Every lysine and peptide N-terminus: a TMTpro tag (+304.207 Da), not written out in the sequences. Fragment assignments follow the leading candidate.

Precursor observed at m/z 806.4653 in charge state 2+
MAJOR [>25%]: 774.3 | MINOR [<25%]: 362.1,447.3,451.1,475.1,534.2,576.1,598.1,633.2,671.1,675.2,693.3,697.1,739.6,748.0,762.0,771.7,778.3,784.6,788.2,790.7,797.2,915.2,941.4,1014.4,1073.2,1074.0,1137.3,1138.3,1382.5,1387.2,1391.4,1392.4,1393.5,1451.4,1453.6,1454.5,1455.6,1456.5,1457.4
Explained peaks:
362.1  b1
447.3  a2
451.1  y1
475.1  b2
697.1  y3
797.2  p-H2O(2+)
915.2  b6
1137.3  y7
1138.3  y7 iso1
Best match: GLPVEDVM[+15.9949]K
Certainty: confident
Molecular formula: C59[13C]14H124N12[15N]4O21S
Bond coverage: 4 of 8
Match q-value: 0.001
Order taken from the database: P3-D6, V7-M8

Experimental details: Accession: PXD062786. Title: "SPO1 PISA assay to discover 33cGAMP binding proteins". Taxonomy: Bacillus phage SPO1. Conditions of this sample: material: phage-infected cell lysate; extract: soluble protein after heat treatment (PISA); multiplexed conditions: buffer control, 3′3′-cGAMP 200 µM, 3′3′-cGG 200 µM; heat gradient 48–58 °C. Peptides were produced with trypsin as the protease. Fragmentation: CID; instrument: Orbitrap Eclipse. MS2 resolution: low (0.5 m/z tolerance).